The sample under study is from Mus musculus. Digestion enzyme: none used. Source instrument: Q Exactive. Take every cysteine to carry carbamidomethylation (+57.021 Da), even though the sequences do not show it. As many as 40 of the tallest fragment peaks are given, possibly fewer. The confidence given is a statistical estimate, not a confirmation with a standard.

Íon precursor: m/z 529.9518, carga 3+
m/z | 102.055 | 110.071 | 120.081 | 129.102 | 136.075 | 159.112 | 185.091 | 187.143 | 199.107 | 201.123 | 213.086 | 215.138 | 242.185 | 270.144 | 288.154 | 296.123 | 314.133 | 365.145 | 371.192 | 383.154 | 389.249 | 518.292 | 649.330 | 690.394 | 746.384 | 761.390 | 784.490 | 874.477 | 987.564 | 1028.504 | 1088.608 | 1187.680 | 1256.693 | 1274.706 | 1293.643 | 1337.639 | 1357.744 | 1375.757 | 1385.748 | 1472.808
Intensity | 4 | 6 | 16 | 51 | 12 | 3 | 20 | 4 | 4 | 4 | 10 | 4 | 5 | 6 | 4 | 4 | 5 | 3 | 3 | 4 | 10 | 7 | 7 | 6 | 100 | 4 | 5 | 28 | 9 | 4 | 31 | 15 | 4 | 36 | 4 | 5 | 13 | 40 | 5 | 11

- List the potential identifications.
  DPTSVTLKPMEIRT
Conf.: 0.99

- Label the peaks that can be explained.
  y1-18 (102.055), a2 (185.091), int TL-28 (187.143), int PT (199.107), int VT (201.123), b2 (213.086), int TL (215.138), int LK (242.185), int TSV-18 (270.144), int TSV (288.154), b3-18 (296.123), b3 (314.133), b4-18 (383.154), y3 (389.249), y4 (518.292), y5 (649.330), y6 (746.384), y7 (874.477), y8 (987.564), y9 (1088.608), y10 (1187.680), y11-18 (1256.693), y11 (1274.706), y12-18 (1357.744), y12 (1375.757), y13 (1472.808)

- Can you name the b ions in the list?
  b2 and b3.

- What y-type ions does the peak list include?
  y3, y4, y5, y6, y7, y8, y9, y10, y11, y12 and y13.

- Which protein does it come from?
  Lysosomal alpha-mannosidase (Man2b1, O09159), residues 987 to 1000.

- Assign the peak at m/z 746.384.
  The annotation at m/z 746.384 is y6, which stands for the last 6 residues (PMEIRT), charge 1+.